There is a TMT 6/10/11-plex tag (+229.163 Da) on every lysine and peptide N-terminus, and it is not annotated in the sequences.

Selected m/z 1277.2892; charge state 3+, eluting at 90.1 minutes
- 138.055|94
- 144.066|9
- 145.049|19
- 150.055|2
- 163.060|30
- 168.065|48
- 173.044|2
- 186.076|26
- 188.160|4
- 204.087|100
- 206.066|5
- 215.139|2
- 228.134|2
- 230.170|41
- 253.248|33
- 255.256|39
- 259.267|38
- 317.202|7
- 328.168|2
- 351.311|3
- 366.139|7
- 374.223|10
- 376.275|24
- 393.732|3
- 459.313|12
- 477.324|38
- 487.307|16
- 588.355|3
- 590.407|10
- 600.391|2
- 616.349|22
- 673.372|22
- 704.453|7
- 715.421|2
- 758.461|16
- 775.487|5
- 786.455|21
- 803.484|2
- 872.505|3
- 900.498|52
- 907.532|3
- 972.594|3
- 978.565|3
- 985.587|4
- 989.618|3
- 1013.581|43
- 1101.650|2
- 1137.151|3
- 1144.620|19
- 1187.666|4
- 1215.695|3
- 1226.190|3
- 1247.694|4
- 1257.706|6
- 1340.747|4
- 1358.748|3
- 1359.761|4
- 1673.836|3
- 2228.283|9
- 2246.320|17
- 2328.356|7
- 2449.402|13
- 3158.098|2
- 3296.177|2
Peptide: SGLEGLNLMLTLANITK with an N-glycan of about 1582 Da, composition not settled, taking the precursor as the M+2 isotope peak
Chance of being right: 0.90
Neutral mass: 3828.846 Da
Peak identities:
376.275 → y1
477.324 → y2
590.407 → y3
704.453 → y4
775.487 → y5
989.618 → y7
317.202 → b1
374.223 → b2
487.307 → b3
616.349 → b4
673.372 → b5
786.455 → b6
900.498 → b7
1013.581 → b8
1144.620 → b9
1257.706 → b10
1358.748 → b11
758.461 → y5-NH3
972.594 → y7-NH3
1340.747 → b11-H2O
459.313 → a3
588.355 → a4
872.505 → a7
985.587 → a8
138.055 → oxonium HexNAc fragment
144.066 → oxonium HexNAc fragment
168.065 → oxonium HexNAc-2H2O
186.076 → oxonium HexNAc-H2O
204.087 → oxonium HexNAc
366.139 → oxonium HexHexNAc
2246.320 → Y0
2449.402 → Y1
215.139 → int. LT
228.134 → int. LN
230.170 → whole tag
1359.761 → b11 isotope

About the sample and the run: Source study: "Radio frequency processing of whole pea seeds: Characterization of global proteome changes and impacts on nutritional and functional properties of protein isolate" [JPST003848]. The biological source of the sample is Lathyrus oleraceus subsp. oleraceus. Experimental condition: material: seed protein isolate. Proteins were subjected to digestion with trypsin. The peptides were measured on Q Exactive.